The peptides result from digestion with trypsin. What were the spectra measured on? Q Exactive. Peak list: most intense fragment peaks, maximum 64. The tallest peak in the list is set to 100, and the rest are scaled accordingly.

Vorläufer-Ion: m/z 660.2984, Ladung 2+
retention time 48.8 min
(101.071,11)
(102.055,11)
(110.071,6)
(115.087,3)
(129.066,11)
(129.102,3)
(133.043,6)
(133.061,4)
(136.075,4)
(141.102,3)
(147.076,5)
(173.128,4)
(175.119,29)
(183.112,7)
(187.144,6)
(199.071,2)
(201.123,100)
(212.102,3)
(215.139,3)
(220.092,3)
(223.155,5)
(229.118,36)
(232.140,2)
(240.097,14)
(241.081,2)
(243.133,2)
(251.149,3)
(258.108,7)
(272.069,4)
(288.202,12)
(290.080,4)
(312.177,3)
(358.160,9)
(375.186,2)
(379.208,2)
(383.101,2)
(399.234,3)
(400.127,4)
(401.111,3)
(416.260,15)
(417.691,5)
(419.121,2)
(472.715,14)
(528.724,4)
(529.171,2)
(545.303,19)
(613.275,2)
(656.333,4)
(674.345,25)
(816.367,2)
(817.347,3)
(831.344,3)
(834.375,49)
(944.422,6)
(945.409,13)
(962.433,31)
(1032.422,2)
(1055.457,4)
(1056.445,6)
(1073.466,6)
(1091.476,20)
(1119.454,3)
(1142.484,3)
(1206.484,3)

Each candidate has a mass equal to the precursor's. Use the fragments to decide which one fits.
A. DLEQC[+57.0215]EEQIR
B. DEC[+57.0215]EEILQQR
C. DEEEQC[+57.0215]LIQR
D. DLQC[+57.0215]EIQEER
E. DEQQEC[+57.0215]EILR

DLEQC[+57.0215]EEQIR, candidate A. Compare the matched b and y ions: 11 for A, 1 for B, 2 for C, 4 for D and 2 for E.

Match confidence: 0.99
Matched peaks: 175.12 [y1 +R] | 288.20 [y2 +I] | 416.26 [y3 +Q] | 545.30 [y4 +E] | 674.35 [y5 +E] | 834.38 [y6 +C[+57.0215]] | 417.69 [y6^2+] | 962.43 [y7 +Q] | 1091.48 [y8 +E] | 229.12 [b2 +DL] | 358.16 [b3 +E] | 399.23 [y3-NH3] | 656.33 [y5-H2O] | 816.37 [y6-H2O] | 817.35 [y6-NH3] | 944.42 [y7-H2O] | 945.41 [y7-NH3] | 472.72 [y7-H2O^2+] | 1073.47 [y8-H2O] | 201.12 [a2] | 215.14 [int LE-CO] | 240.10 [int EQ-H2O] | 243.13 [int LE] | 258.11 [int EQ] | 272.07 [int C[+57.0215]E-H2O] | 290.08 [int C[+57.0215]E] | 401.11 [int C[+57.0215]EE-H2O] | 419.12 [int C[+57.0215]EE] | 101.07 [Q immonium] | 102.06 [E immonium] | 133.04 [C(cam) immonium]